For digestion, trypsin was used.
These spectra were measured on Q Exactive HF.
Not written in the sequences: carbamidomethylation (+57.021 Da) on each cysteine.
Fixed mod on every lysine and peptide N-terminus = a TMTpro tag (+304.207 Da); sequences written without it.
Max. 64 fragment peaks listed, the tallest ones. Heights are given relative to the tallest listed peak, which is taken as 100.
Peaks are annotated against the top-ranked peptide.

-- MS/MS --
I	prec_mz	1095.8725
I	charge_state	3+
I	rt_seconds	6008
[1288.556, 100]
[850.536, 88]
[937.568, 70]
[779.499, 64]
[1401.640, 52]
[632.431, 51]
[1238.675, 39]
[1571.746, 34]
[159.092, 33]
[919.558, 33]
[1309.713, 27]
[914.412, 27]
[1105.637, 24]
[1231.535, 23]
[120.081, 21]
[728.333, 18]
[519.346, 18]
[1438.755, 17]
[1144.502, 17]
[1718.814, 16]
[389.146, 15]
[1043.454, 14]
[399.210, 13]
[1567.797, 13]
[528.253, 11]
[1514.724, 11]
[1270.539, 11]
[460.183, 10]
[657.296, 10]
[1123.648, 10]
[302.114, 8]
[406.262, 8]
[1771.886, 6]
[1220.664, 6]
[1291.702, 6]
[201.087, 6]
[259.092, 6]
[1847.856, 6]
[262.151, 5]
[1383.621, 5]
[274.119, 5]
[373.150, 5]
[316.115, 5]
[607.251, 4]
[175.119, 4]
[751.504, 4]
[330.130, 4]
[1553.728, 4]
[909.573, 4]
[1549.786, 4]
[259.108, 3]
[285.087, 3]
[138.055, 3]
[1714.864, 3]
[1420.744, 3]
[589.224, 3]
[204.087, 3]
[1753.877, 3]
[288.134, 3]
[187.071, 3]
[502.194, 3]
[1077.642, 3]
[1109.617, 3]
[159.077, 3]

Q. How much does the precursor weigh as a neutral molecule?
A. The value is 3284.596 Da, the product of (m/z − 1.00728) and 3.

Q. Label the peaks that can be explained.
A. y1+ +R 175.119; y2+ +S 262.151; y3+ +H 399.210; y4+ +E 528.253; y5+ +E 657.296; y6+ +A 728.333; y7+ +W 914.412; y8+ +E 1043.454; y9+ +T 1144.502; y10+ +S 1231.535; y11+ +G 1288.556; y12+ +L 1401.640; y13+ +L 1514.724; y14+ +G 1571.746; y15+ +F 1718.814; y16+ +E 1847.856; b1+ +T 406.262; b2+ +I 519.346; b3+ +L 632.431; b4+ +F 779.499; b5+ +A 850.536; b6+ +S 937.568; b7+ +W 1123.648; b8+ +D 1238.675; b9+ +A 1309.713; b10+ +E 1438.755; b11+ +E 1567.797; b12+ +F 1714.864; b13+ +G 1771.886; y11-H2O+ 1270.539; y12-H2O+ 1383.621; y14-H2O+ 1553.728; b6-H2O+ 919.558; b7-H2O+ 1105.637; b8-H2O+ 1220.664; b9-H2O+ 1291.702; b10-H2O+ 1420.744; b11-H2O+ 1549.786; b13-H2O+ 1753.877; a4+ 751.504; a6+ 909.573; internal AS 159.077; internal DA 187.071; internal AE 201.087; internal EE 259.092; internal SW 274.119; internal WD 302.114; internal DAE 316.115; internal AEE 330.130; internal WDA 373.150; internal SWD 389.146; internal ASWD 460.183; internal WDAE 502.194; imm(F) 120.081; imm(W) 159.092

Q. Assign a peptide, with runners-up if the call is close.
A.
* TILFASWDAEEFGLLGSTEWAEEHSR [99%]

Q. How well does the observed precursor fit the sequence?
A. A theoretical m/z of 1095.8723 puts the error at +0.2 ppm.

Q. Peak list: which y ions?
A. y1, y2, y3, y4, y5, y6, y7, y8, y9, y10, y11, y12, y13, y14, y15 and y16.